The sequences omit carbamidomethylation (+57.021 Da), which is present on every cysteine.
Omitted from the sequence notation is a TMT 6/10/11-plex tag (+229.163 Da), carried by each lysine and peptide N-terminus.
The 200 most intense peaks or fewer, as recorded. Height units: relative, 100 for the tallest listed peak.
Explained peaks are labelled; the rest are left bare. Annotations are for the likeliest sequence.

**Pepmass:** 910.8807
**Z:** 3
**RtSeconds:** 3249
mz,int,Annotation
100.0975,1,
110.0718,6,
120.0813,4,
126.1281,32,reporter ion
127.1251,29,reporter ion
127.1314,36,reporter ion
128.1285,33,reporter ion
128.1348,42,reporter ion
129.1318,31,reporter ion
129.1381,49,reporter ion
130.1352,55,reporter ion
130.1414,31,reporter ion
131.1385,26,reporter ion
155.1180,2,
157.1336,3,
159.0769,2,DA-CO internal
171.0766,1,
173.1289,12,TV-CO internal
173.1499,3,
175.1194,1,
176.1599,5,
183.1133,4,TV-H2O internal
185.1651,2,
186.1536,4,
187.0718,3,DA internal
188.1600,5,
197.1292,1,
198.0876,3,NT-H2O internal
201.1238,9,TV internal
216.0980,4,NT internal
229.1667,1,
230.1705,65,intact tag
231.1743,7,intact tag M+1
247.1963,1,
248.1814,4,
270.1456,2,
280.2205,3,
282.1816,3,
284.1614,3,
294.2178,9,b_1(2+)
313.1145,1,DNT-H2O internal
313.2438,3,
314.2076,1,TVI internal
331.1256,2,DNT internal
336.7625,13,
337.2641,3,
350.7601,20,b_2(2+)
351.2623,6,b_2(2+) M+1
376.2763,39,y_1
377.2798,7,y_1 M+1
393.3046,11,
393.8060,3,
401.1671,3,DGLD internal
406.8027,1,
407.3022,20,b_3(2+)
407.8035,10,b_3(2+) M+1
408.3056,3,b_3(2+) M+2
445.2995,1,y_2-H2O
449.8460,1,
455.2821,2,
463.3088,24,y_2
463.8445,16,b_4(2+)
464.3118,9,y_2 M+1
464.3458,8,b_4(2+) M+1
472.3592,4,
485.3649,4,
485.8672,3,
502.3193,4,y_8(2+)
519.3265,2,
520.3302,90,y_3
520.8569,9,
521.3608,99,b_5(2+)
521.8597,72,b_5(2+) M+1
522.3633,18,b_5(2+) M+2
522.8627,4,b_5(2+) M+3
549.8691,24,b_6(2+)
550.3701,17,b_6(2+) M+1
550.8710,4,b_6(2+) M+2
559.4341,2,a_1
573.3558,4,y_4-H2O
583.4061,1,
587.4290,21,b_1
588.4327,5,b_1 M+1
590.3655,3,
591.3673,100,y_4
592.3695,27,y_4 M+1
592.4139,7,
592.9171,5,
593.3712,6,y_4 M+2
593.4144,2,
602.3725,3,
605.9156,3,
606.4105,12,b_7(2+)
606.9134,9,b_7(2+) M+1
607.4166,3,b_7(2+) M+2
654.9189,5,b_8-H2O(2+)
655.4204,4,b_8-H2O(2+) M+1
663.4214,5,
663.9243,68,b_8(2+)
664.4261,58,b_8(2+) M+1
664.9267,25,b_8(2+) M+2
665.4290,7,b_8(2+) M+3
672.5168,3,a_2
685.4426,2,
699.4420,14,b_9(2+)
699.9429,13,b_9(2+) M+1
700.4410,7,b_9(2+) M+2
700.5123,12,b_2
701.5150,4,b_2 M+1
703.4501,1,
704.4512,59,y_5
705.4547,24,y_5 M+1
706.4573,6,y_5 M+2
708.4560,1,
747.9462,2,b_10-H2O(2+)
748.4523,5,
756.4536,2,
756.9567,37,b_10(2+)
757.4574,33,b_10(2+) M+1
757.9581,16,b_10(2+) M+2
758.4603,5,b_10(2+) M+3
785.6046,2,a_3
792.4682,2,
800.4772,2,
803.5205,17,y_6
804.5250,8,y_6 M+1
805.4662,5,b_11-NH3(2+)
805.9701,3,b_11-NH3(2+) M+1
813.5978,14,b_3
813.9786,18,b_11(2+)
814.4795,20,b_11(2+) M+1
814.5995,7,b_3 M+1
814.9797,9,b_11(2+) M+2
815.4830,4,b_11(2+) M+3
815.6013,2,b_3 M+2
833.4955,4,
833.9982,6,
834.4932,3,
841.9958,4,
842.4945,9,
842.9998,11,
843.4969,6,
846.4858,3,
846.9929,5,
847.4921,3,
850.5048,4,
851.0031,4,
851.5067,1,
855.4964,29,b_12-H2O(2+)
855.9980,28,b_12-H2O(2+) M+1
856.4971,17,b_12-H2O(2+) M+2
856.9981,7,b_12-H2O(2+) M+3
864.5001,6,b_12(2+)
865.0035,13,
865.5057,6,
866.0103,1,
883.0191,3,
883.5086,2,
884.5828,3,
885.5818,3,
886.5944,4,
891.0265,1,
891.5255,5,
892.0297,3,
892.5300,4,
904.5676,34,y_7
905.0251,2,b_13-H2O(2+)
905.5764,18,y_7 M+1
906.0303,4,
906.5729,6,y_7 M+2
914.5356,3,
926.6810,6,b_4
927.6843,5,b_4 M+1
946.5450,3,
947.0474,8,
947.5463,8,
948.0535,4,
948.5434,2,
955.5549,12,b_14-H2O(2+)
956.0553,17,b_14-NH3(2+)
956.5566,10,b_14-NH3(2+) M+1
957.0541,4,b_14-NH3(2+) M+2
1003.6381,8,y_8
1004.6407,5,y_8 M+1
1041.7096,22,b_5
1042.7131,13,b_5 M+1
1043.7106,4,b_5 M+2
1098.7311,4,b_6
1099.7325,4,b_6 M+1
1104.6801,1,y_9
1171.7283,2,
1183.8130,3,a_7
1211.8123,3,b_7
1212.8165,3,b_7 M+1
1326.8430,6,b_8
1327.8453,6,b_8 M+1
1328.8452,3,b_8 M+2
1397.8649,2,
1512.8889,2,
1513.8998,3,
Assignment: KIILDGLDADNTVTVIAGSK - 99%
Formula: C113[13C]12H215N26[15N]3O37
Error: +2.0 ppm
Matched intensity: 86%
Bonds covered: 19 of 19
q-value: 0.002
Order not fixed by the main ion series: none

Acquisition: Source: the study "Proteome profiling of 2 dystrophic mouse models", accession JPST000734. The sample is from Mus musculus. Sample conditions: strain: C57BL/6 background; material: tibialis anterior muscle; health: mixed: healthy and Duchenne muscular dystrophy models; time: 80 weeks of age; multiplexed genotypes: wild type, mdx, mdx52 (3 mice each); fraction: IEF fraction 45. Proteolysis was carried out with trypsin. For these measurements the instrument was Q Exactive and fragmentation was done by HCD.